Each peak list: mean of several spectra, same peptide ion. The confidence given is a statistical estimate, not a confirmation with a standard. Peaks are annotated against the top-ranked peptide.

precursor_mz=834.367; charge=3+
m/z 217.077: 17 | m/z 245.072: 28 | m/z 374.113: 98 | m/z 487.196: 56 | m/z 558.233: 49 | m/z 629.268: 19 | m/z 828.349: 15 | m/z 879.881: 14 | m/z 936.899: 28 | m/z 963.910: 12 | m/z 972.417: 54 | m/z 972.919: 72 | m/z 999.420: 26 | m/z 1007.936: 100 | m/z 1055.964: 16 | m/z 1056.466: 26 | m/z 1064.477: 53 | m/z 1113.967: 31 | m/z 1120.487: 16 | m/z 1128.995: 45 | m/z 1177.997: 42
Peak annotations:
y14++	879.881
y15++	936.899
y16++	972.417
y17++	1007.936
y18++	1064.477
y19++	1128.995
b2	245.072
b3	374.113
b4	487.196
b5	558.233
b6	629.268
b19++	1113.967
b20++	1177.997
y16-NH3++	963.910
y17-NH3++	999.420
y18-NH3++	1055.964
y19-NH3++	1120.487
a2	217.077
p-H2O+++	828.349
y16++ isotope	972.919
y18-NH3++ isotope	1056.466
Rank 1: DEELAANYLLDHGHEFDEQQQ (90%)
Molecular formula: C107H153N29O41
Intensity explained: 100%
Bond coverage: 8 of 20
Order taken from the database: D1-E2, Y8-Q19

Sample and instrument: Derived from Zea mays. Frag. method: CID.